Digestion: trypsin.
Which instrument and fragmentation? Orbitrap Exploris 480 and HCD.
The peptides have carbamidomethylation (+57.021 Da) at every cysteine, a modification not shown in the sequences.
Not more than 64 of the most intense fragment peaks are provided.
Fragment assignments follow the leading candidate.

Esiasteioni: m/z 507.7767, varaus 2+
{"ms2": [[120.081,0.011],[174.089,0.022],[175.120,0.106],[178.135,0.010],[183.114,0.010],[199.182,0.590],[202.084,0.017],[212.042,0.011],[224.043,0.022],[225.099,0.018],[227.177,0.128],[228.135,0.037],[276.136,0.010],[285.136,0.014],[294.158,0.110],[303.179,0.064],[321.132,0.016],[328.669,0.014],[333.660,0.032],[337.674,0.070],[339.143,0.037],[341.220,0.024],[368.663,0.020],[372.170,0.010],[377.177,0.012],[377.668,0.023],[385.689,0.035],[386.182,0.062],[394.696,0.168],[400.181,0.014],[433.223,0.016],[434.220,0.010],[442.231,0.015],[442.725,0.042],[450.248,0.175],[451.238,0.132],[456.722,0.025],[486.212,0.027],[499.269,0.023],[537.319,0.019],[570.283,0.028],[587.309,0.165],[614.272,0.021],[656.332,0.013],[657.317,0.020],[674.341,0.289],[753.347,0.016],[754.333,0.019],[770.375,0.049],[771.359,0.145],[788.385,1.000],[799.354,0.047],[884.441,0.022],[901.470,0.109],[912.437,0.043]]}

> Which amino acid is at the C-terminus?
It is arginine (R).

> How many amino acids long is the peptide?
A total of 8 residues.

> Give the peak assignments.
175.120 -> y1 +R, 303.179 -> y2 +Q, 450.248 -> y3 +F, 587.309 -> y4 +H, 294.158 -> y4++, 674.341 -> y5 +S, 337.674 -> y5++, 788.385 -> y6 +N, 394.696 -> y6++, 901.470 -> y7 +I, 451.238 -> y7++, 227.177 -> b2 +LI, 341.220 -> b3 +N, 433.223 -> y3-NH3, 570.283 -> y4-NH3, 656.332 -> y5-H2O, 657.317 -> y5-NH3, 328.669 -> y5-H2O++, 770.375 -> y6-H2O, 771.359 -> y6-NH3, 385.689 -> y6-H2O++, 386.182 -> y6-NH3++, 884.441 -> y7-NH3, 442.231 -> y7-H2O++, 442.725 -> y7-NH3++, 199.182 -> a2, 499.269 -> p-NH3++, 174.089 -> internal-NS-CO, 202.084 -> internal-NS, 225.099 -> internal-SH, 228.135 -> internal-IN, 276.136 -> internal-FQ, 285.136 -> internal-HF, 321.132 -> internal-NSH-H2O, 339.143 -> internal-NSH, 372.170 -> internal-SHF, 486.212 -> internal-NSHF, 120.081 -> imm F

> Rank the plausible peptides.
#1 LINSHFQR: confident, 99%

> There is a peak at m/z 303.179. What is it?
Ion y2 is the peak at m/z 303.179: the last 2 residues (QR), charge 1+.

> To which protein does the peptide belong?
Uncharacterized protein LOC113496134 (LOC113496134, A0A7E5VRY9), residues 189 to 196.

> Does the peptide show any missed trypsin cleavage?
Zero.